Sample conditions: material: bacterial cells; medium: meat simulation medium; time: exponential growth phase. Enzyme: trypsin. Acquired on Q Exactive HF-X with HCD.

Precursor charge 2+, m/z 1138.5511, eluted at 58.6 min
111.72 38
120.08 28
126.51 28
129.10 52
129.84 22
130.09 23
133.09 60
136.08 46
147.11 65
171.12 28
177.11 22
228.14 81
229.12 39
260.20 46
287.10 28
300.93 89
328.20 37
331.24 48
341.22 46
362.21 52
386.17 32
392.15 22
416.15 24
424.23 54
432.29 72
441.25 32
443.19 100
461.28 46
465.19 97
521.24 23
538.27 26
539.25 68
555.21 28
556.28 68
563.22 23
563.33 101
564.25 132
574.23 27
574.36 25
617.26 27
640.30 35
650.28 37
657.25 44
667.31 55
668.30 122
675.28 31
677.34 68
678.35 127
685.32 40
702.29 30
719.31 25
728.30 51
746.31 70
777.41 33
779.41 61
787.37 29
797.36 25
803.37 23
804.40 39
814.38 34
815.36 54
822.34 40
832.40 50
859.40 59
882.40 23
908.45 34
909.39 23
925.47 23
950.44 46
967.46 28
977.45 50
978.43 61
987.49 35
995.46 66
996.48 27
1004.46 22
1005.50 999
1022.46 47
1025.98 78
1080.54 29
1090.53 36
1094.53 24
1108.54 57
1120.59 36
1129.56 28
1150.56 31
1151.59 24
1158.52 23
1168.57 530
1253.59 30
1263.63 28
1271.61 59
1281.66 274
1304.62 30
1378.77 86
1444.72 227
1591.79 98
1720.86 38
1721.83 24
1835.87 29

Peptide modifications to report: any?
No, none to report.

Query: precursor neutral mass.
The value is 2275.088 Da, the product of (m/z − 1.00728) and 2.

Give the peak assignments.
[(147.11, "y1 +K"), (260.20, "y2 +I"), (331.24, "y3 +A"), (432.29, "y4 +T"), (563.33, "y5 +M"), (779.41, "y7 +TD"), (908.45, "y8 +E"), (1005.50, "y9 +P"), (1168.57, "y10 +Y"), (1281.66, "y11 +L"), (1444.72, "y12 +Y"), (1591.79, "y13 +F"), (1835.87, "y15 +DE"), (171.12, "b2 +LG"), (441.25, "b5 +VGN"), (556.28, "b6 +D"), (685.32, "b7 +E"), (832.40, "b8 +F"), (995.46, "b9 +Y"), (1108.54, "b10 +L"), (1271.61, "b11 +Y"), (129.10, "y1-18"), (130.09, "y1-17"), (987.49, "y9-18"), (1150.56, "y10-18"), (1263.63, "y11-18"), (424.23, "b5-17"), (538.27, "b6-18"), (539.25, "b6-17"), (667.31, "b7-18"), (668.30, "b7-17"), (814.38, "b8-18"), (815.36, "b8-17"), (977.45, "b9-18"), (978.43, "b9-17"), (1090.53, "b10-18"), (1253.59, "b11-18"), (804.40, "a8"), (967.46, "a9"), (1129.56, "prec-18^2+"), (287.10, "GND internal"), (386.17, "VGND internal"), (392.15, "DEF internal"), (416.15, "GNDE internal"), (443.19, "PETD internal"), (555.21, "DEFY internal"), (574.23, "PETDM internal"), (675.28, "PETDMT internal"), (120.08, "immonium F"), (136.08, "immonium Y")]

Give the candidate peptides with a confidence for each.
  LGVGNDEFYLYPETDMTAIK (confidence 0.90)

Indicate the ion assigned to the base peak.
m/z 1005.50, ion y9, the last 9 residues (PETDMTAIK), charge 1+.

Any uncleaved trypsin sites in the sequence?
Zero.